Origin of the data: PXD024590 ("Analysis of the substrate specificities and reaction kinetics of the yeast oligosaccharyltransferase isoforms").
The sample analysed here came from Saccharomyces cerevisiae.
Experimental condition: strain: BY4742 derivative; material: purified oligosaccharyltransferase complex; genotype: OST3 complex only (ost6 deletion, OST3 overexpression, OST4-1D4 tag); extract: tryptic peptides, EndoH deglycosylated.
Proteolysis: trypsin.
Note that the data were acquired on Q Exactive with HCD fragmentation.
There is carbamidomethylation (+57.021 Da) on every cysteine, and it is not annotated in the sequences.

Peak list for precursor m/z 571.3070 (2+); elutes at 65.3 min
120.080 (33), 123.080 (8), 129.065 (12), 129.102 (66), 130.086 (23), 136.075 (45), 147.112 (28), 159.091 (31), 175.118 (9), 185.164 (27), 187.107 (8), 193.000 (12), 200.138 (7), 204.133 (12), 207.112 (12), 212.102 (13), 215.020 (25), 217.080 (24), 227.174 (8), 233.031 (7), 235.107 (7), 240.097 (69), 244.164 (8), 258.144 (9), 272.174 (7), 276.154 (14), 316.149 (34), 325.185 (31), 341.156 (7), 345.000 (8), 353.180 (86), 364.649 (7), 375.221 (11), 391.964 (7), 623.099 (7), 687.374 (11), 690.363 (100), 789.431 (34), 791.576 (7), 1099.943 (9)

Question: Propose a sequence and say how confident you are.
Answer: (pyro)-QQLVSEVVEK
Confidence: 99%

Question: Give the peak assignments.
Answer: 129.102: y1-H2O | 130.086: y1-NH3 | 147.112: y1 | 187.107: int. VS | 212.102: a2 | 217.080: int. SE | 240.097: b2 | 258.144: y2-H2O | 276.154: y2 | 316.149: int. VSE | 325.185: a3 | 353.180: b3 | 375.221: y3 | 690.363: y6 | 789.431: y7

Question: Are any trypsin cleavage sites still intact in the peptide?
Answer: Zero.

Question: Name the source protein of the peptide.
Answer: Inner nuclear membrane protein SRC1 (SRC1, Q03707), residues 563 to 572.

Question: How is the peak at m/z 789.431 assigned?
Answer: What appears at m/z 789.431 is y7, namely the last 7 residues (VSEVVEK), charge 1+.